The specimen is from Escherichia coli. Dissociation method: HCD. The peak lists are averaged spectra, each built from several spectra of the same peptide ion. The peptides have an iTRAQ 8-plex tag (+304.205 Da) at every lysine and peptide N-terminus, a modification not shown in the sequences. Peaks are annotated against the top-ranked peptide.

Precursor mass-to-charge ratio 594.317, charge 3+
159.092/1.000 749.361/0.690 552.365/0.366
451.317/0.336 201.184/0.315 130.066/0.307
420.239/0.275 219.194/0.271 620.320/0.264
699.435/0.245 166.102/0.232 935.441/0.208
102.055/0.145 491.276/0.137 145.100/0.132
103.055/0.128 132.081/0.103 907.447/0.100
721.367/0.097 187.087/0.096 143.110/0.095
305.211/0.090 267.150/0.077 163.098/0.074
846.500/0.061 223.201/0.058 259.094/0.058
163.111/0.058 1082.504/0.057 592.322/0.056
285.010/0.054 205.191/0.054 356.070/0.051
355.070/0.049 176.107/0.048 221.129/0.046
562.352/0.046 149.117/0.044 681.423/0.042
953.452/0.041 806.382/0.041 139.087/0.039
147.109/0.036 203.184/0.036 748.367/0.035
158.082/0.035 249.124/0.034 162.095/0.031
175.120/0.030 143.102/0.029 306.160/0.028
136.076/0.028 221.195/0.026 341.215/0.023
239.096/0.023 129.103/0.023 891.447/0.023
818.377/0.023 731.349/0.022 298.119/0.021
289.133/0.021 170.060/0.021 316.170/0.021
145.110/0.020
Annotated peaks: 451.32 y1, 552.37 y2, 699.44 y3, 846.50 y4, 420.24 b1, 491.28 b2, 620.32 b3, 749.36 b4, 935.44 b5, 1082.50 b6, 681.42 y3-18, 341.22 y3-18^2+, 731.35 b4-18, 592.32 a3, 721.37 a4, 907.45 a5, 221.13 internal-FT-28, 249.12 internal-FT, 259.09 internal-EE, 102.06 imm E, 159.09 imm W, 305.21 tag ion
Candidate sequences:
- DAEEWFFTK (0.99)
Mods: only the fixed ones
Molecular formula: C70[13C]14H121N17[15N]2O23
Calculated mass: 1779.9293 Da
Cleavages seen: 8 of 8